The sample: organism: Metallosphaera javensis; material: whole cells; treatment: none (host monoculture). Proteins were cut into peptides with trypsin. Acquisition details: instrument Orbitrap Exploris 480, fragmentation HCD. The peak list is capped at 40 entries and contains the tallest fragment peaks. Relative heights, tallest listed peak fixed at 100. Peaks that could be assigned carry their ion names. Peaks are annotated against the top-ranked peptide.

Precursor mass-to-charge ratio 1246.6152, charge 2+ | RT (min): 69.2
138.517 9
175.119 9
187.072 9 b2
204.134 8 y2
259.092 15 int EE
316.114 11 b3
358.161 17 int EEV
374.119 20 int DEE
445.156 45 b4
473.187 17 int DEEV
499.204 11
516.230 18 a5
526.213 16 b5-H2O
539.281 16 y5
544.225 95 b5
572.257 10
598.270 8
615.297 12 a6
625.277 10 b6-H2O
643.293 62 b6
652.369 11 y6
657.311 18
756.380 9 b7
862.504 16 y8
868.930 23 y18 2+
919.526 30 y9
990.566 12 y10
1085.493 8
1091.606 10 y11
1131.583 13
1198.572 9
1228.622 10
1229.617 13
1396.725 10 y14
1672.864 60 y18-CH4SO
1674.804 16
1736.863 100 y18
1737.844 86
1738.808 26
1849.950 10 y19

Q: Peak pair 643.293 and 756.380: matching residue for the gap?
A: The gap comes to 113.087. The residue that fits is leucine or isoleucine (L/I), residue mass 113.084.

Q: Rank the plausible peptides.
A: ADEEVVIPAGDTGM[+15.9949]TAGPILSTFGK (0.99)

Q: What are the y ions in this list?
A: y2, y5, y6, y8, y9, y10, y11, y14, y18 and y19.

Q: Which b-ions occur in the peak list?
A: b2, b3, b4, b5, b6 and b7.

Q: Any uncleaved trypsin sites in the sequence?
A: Count: 0.

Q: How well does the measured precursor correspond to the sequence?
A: Against the calculated m/z of 1246.6149, the error is +0.3 ppm.